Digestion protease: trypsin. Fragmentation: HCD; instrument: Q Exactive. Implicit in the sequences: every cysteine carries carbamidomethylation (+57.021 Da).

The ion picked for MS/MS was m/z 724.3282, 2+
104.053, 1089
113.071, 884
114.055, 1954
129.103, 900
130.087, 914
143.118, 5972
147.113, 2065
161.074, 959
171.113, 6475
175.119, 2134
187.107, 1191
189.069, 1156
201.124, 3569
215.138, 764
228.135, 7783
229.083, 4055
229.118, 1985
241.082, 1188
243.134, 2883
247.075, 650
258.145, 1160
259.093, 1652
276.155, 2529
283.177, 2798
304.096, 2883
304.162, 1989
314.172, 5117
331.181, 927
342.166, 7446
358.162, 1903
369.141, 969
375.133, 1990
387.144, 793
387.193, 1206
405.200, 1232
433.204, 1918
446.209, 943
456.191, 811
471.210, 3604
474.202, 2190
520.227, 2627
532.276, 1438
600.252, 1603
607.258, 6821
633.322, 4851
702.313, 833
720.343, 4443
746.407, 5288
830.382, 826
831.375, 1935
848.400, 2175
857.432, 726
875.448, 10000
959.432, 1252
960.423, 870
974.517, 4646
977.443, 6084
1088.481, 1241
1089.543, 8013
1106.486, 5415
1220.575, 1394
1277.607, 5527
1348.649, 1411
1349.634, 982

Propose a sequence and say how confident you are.
(ac)-ADLEEQLSDEEK
Match confidence: confident, 99%

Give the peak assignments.
b3 342.166
y5 607.258
y8 977.443
y9 1106.486
a3 314.172
y6 720.343
b2 229.083
b4 471.210
y4 520.227
y2 276.155
y7 848.400
y1 147.113
b1 114.055
y7-NH3 831.375
int. DLE 358.162
b5 600.252
y8-H2O 959.432
y9-H2O 1088.481
y3 405.200
y2-H2O 258.145
y1-NH3 130.087
y1-H2O 129.103
y8-NH3 960.423
Probably co-isolated: VAGMDVELTVEER, charge 2, m/z 724.35; its peaks: b2 171.113, y1 175.119, b3 228.135, y2 304.162, y3 433.204, b5 474.202, y4 532.276, y5 633.322, b7 702.313, y6 746.407, y7 875.448, y8 974.517, y9 1089.543, y11 1277.607, y12 1348.649